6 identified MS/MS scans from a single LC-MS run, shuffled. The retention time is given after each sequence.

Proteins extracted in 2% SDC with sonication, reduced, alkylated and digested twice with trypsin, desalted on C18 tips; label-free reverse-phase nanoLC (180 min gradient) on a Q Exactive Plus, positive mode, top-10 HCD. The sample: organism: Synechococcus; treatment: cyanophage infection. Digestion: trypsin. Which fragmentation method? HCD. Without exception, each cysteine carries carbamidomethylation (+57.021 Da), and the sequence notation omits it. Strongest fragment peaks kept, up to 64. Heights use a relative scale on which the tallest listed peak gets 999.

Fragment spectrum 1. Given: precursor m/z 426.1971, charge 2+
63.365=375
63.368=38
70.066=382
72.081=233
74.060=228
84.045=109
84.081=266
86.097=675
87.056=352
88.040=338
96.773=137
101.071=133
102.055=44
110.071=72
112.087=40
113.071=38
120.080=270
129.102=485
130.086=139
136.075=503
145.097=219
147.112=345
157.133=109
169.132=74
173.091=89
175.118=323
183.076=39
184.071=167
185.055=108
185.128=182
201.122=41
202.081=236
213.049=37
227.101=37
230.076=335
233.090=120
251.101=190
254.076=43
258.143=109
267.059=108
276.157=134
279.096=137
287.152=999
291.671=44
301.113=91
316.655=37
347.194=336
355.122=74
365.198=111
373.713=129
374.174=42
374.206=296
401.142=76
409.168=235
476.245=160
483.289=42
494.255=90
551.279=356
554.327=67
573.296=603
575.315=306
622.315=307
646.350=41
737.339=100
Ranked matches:
1) NDAGFAEK (very strong, 99%)
Peak identities: Imm-E-H2O = 84.045; Imm-K-NH3 = 84.081; a1 = 87.056; Imm-D = 88.040; Imm-E = 102.055; Imm-F = 120.080; y1-H2O = 129.102; y1-NH3 = 130.086; y1 = 147.112; a2 = 202.081; b2-NH3 = 213.049; b2 = 230.076; y2-H2O = 258.143; y2 = 276.157; b3 = 301.113; y3 = 347.194; y4-H2O = 476.245; y4 = 494.255; y5 = 551.279; y6 = 622.315; y7 = 737.339
RT: 59.7 min

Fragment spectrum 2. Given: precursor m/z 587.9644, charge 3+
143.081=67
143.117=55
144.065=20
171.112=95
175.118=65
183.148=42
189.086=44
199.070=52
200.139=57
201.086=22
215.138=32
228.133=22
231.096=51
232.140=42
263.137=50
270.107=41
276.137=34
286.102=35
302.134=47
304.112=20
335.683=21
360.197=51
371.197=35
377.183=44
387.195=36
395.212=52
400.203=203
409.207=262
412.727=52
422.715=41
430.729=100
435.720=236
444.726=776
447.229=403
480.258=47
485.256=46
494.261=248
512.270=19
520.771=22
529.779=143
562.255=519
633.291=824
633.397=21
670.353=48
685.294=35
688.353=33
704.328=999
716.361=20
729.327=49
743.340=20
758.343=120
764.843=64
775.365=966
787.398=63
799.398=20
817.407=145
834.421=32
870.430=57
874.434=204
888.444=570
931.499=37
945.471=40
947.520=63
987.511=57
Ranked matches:
1) M(+15.99)KTPLTEAVAAADSQGR (very strong, 99%)
Peak identities: int AA = 143.081; int AV-CO = 143.117; int AV = 171.112; y1 = 175.118; int EA = 201.086; int LT = 215.138; int TE = 231.096; y2 = 232.140; b2 = 276.137; int TEA = 302.134; b6-H2O 2+ = 335.683; y3 = 360.197; b3 = 377.183; b7-H2O 2+ = 400.203; b7 2+ = 409.207; b8-H2O 2+ = 435.720; b8 2+ = 444.726; y4 = 447.229; b9-H2O 2+ = 485.256; b9 2+ = 494.261; int PLTEA = 512.270; b10-H2O 2+ = 520.771; b10 2+ = 529.779; y5 = 562.255; y6 = 633.291; b6-H2O = 670.353; y7 = 704.328; y8-NH3 = 758.343; y8 = 775.365; b7-H2O = 799.398; b7 = 817.407; b8-H2O = 870.430; y9 = 874.434; b8 = 888.444; y10 = 945.471; b9 = 987.511
RT: 138.8 min

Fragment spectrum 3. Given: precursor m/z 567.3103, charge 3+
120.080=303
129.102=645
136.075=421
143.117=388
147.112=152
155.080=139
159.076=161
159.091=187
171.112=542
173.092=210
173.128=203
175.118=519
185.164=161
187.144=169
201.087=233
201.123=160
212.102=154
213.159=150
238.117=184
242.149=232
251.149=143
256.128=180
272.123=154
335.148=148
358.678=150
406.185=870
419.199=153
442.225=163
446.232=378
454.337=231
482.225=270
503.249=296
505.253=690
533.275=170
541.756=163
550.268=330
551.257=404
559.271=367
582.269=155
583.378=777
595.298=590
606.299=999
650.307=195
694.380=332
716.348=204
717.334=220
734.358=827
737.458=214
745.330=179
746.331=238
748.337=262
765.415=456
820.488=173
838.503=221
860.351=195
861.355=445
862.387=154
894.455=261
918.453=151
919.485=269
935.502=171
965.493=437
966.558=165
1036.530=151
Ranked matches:
1) KLVLEPGTQQTVACR (very strong, 99%)
Peak identities: y1 = 175.118; int PGT-H2O = 238.117; int PGT = 256.128; y2 = 335.148; y6-H2O 2+ = 358.678; y3 = 406.185; b4 = 454.337; y4 = 505.253; y10-H2O 2+ = 550.268; y10 2+ = 559.271; b5 = 583.378; y5 = 606.299; y6-H2O = 716.348; y6-NH3 = 717.334; y6 = 734.358; b7 = 737.458; b8-H2O = 820.488; b8 = 838.503; b9 = 966.558
RT: 108.8 min

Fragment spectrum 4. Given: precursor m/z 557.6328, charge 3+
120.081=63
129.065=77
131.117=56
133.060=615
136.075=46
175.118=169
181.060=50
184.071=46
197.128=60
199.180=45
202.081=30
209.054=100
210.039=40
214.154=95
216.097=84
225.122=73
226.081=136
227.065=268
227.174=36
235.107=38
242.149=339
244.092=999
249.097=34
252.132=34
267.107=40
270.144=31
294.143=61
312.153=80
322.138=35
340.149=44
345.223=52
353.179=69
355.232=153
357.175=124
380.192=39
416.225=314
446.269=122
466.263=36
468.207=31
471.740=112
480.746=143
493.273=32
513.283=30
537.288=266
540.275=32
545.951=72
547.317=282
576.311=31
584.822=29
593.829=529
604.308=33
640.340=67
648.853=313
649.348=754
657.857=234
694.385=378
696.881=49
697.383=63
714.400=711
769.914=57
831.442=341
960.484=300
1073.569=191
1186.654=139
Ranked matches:
1) DQLQLLEHFTTAVR (very strong, 99%)
Peak identities: Imm-F = 120.081; y1 = 175.118; int LL-CO = 199.180; int QL-CO = 214.154; a2 = 216.097; b2-H2O = 226.081; b2-NH3 = 227.065; int LL = 227.174; int QL = 242.149; b2 = 244.092; int EH-H2O = 249.097; int EH = 267.107; b3-NH3 = 340.149; y3 = 345.223; int LQL = 355.232; b3 = 357.175; int LEH = 380.192; y7 2+ = 416.225; y4 = 446.269; b4-NH3 = 468.207; y8-H2O 2+ = 471.740; y8 2+ = 480.746; int LLEH = 493.273; y9 2+ = 537.288; y5 = 547.317; y10-H2O 2+ = 584.822; y10 2+ = 593.829; b10-H2O 2+ = 604.308; y11-H2O 2+ = 648.853; y11-NH3 2+ = 649.348; y11 2+ = 657.857; y6 = 694.385; y12 2+ = 714.400; y13-NH3 2+ = 769.914; y7 = 831.442; y8 = 960.484; y9 = 1073.569; y10 = 1186.654
RT: 207.5 min

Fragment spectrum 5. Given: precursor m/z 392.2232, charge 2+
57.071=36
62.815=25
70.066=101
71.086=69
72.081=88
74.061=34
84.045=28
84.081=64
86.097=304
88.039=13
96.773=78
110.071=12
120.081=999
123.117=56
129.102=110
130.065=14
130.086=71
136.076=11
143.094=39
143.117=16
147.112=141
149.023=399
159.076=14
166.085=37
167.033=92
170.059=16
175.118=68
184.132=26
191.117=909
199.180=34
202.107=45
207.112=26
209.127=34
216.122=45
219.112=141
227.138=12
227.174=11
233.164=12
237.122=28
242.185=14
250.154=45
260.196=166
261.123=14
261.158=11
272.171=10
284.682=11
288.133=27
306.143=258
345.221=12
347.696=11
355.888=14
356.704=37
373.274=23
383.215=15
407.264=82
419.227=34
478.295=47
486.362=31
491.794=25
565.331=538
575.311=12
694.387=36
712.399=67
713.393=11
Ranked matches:
1) AFSAFLK (very strong, 99%)
Peak identities: Imm-K-NH3 = 84.081; Imm-L/I = 86.097; Imm-F = 120.081; y1-H2O = 129.102; y1-NH3 = 130.086; y1 = 147.112; int SA = 159.076; a2 = 191.117; b2 = 219.112; int FL-CO = 233.164; y2-H2O = 242.185; y2 = 260.196; int FL = 261.158; b3-H2O = 288.133; b3 = 306.143; y6-H2O 2+ = 347.696; y6 2+ = 356.704; prec-H2O 2+ = 383.215; y3 = 407.264; int SAFL = 419.227; y4 = 478.295; y5 = 565.331; y6-H2O = 694.387; y6 = 712.399
RT: 146.4 min

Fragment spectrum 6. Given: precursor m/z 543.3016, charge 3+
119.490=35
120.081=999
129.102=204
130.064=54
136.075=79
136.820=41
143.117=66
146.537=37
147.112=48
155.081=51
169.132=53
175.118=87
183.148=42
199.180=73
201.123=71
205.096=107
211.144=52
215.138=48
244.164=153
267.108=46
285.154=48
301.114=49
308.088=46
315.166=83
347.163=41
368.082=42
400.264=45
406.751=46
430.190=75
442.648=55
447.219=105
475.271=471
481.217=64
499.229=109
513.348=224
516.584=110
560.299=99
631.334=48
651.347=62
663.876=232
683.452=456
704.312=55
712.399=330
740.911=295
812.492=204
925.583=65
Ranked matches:
1) FGPGGWTLEGLLRPK (very strong, 99%)
Peak identities: Imm-F = 120.081; y1-H2O = 129.102; y1 = 147.112; int GP = 155.081; b2 = 205.096; int TL = 215.138; y2 = 244.164; y3 = 400.264; y7 2+ = 406.751; y13 3+ = 475.271; int PGGWT = 499.229; y4 = 513.348; y12 2+ = 663.876; y6 = 683.452; y13 2+ = 712.399; y14 2+ = 740.911; y7 = 812.492; y8 = 925.583
RT: 213.0 min